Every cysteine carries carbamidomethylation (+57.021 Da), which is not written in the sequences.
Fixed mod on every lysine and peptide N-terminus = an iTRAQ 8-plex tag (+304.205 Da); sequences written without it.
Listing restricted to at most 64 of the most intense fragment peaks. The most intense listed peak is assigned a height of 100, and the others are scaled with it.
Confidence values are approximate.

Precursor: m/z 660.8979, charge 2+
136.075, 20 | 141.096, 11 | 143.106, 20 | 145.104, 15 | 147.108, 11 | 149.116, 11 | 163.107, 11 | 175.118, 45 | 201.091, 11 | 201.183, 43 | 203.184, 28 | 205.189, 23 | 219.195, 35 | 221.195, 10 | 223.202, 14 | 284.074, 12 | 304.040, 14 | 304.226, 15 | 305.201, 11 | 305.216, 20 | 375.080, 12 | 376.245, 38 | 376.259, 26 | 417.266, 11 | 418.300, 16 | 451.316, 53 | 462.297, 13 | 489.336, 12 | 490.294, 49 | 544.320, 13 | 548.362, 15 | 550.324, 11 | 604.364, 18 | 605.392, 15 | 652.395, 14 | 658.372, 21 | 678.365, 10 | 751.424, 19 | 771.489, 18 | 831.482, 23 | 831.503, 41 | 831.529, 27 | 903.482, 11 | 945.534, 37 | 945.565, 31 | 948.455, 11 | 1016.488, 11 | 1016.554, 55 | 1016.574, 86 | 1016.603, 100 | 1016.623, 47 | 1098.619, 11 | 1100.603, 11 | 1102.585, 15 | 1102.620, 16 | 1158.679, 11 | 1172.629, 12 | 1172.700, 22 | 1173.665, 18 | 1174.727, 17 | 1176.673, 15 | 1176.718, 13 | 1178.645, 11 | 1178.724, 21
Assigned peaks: 136.075 (imm(Y)), 175.118 (y(1)), 376.245 (b(1)), 462.297 (a(2)), 490.294 (b(2)), 550.324 (y(4)), 652.395 (precursor-NH3 2+), 658.372 (b(4)), 831.503 (y(7)), 945.565 (y(8)), 1016.574 (b(7)-NH3)
Peptide matches: {"ANPALYVLR": "very high"}
Modifications: only the fixed ones
Elemental formula: C54[13C]7H101N16[15N]O15
Calculated mass: 1319.7868 Da
Mass error: -4.2 ppm
Share of listed intensity explained: 26%
Species: Felis catus
Residues the ladder does not order: P3-A4, Y6-L8

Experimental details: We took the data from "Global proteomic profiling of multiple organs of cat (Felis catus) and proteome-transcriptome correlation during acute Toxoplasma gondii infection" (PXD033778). Sample organism: Felis catus. Recorded for this sample: time: 7 days post-infection. The digestion used trypsin. The mass spectrometer was TripleTOF 5600.